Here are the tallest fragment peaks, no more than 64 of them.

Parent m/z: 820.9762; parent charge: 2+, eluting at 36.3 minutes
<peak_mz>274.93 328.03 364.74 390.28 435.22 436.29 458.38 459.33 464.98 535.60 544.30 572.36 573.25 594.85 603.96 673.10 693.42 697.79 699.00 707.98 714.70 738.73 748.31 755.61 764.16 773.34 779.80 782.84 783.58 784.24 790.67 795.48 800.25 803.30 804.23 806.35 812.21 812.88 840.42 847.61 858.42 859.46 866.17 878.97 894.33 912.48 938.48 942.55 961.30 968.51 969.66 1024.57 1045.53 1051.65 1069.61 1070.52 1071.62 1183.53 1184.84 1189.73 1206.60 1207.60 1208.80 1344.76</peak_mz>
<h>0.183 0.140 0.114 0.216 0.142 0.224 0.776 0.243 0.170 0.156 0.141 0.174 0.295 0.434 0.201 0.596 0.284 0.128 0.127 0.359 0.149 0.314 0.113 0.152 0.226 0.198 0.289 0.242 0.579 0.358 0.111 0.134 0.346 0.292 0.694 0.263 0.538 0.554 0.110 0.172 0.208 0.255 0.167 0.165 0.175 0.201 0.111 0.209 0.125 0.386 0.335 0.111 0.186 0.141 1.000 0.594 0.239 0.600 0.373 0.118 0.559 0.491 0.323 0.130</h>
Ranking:
#1 ILAHHTGQPIDVIAR, 0.85
#2 ILAHHTGQPLDVIAR, 0.15
Modifications: none; Calculated mass: 1639.9158 Da; Mass error: +13.4 ppm; Bond coverage: 7 of 14; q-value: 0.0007; Neutral mass: 1639.938 Da; Order not shown by the fragments: A3-H4, G7-Q8, P9-I10, V12-R15
Labelled peaks for the leading candidate: 1069.61: y10; 458.38: y4; 1183.53: b11; 1070.52: y10 M+1; 783.58: y7; 1206.60: y11; 812.88: p-NH3++; 812.21: p-H2O++; 1207.60: y11 M+1; 968.51: y9; 707.98: y13++; 573.25: y5; 459.33: y4 M+1; 858.42: b8; 603.96: y11++; 572.36: b5; 535.60: y10++; 435.22: b4; 544.30: a5; 1051.65: y10-H2O or b10-NH3; 938.48: b9-NH3; 840.42: b8-H2O

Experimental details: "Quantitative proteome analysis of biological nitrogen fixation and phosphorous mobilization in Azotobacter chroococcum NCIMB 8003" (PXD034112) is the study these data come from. Recorded for this sample: organism: Azotobacter chroococcum; strain: NCIMB 8003; material: cells. The sample was digested using trypsin. Acquisition: CID on Orbitrap Fusion. MS2 resolution: low (0.5 m/z tolerance).